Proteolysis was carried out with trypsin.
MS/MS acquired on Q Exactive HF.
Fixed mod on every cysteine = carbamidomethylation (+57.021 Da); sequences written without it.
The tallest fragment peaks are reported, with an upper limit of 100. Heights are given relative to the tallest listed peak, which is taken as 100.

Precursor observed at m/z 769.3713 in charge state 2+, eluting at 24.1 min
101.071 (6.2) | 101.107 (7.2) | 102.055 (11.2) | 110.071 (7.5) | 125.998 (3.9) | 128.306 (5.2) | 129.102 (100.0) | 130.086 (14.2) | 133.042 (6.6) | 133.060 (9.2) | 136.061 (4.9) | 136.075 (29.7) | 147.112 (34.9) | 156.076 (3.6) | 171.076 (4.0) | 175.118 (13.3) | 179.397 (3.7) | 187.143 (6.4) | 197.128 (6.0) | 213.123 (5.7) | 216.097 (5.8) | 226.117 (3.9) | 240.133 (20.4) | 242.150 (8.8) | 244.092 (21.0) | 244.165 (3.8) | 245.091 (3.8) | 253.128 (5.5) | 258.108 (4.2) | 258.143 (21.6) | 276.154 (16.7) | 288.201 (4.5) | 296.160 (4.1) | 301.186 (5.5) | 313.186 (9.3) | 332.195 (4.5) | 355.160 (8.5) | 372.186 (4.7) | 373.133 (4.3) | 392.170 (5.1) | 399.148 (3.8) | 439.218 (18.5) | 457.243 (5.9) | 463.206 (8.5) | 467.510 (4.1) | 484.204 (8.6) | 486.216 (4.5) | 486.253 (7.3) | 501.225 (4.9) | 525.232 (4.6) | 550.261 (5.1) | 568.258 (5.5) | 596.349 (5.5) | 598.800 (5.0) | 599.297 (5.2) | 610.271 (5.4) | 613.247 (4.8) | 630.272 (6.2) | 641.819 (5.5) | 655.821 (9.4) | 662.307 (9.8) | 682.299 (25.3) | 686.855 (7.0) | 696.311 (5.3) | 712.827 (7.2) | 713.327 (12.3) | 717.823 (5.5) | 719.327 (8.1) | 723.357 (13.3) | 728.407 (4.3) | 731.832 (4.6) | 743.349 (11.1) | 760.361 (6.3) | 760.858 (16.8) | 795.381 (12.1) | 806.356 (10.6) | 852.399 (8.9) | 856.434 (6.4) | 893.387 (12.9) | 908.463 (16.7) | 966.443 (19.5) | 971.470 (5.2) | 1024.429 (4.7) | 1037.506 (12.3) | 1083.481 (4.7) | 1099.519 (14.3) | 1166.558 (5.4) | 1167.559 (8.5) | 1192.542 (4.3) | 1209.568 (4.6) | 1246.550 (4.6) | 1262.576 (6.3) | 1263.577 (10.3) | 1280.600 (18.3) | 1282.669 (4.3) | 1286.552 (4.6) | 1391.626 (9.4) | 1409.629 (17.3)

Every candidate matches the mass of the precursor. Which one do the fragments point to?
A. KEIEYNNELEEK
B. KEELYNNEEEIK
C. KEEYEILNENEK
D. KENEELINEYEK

D; KENEELINEYEK.

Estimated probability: 99%
Fragment ions:
101.11  a1
102.06  immonium E
129.10  y1-H2O
130.09  y1-NH3
136.08  immonium Y
147.11  y1
216.10  int EN-CO
240.13  b2-H2O
244.09  int EN
258.14  b2
276.15  y2
355.16  b3-NH3
372.19  b3
373.13  int ENE
439.22  y3
484.20  b4-NH3
486.22  int NEEL
501.23  b4
550.26  b9(2+)
568.26  y4
613.25  b5-NH3
630.27  b5
682.30  y5
696.31  b11(2+)
743.35  b6
760.36  p-H2O(2+)
760.86  p-NH3(2+)
795.38  y6
856.43  b7
908.46  y7
1037.51  y8
1099.52  b9
1166.56  y9
1262.58  b10
1263.58  y10-NH3
1280.60  y10
1391.63  b11
1409.63  y11